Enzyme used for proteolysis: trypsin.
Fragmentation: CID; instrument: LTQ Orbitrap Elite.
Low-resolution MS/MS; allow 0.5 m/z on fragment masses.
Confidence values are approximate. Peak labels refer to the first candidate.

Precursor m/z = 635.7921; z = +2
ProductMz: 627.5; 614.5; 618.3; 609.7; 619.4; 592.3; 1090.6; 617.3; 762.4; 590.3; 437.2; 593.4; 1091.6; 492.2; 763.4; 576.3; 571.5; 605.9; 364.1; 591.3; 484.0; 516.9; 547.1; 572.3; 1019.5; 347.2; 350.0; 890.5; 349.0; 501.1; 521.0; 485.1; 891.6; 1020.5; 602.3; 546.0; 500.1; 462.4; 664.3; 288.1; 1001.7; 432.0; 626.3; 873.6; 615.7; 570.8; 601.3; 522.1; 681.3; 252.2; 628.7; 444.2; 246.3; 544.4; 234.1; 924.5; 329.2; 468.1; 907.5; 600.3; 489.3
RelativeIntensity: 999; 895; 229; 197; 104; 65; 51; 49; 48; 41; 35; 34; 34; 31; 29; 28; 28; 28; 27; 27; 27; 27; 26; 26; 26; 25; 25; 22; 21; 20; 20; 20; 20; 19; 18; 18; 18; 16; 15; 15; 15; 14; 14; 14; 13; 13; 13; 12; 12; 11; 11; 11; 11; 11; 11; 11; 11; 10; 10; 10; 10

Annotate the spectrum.
347.2  y3
492.2  b4-17
590.3  y5
762.4  y7
763.4  y7+i
890.5  y8
1090.6  y10
1091.6  y10+i

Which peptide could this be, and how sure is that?
(carb)-HAEQGDQDLSK
How sure: good

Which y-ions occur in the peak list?
y3, y5, y7, y8 and y10.

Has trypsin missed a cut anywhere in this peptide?
The peptide contains none.

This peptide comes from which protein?
Ubiquinone biosynthesis O-methyltransferase (ubiG, A0A1E7YLC7), residues 101 to 111.

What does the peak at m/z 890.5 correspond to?
You are looking at y8 at m/z 890.5, which corresponds to the last 8 residues (QGDQDLSK), charge 1+.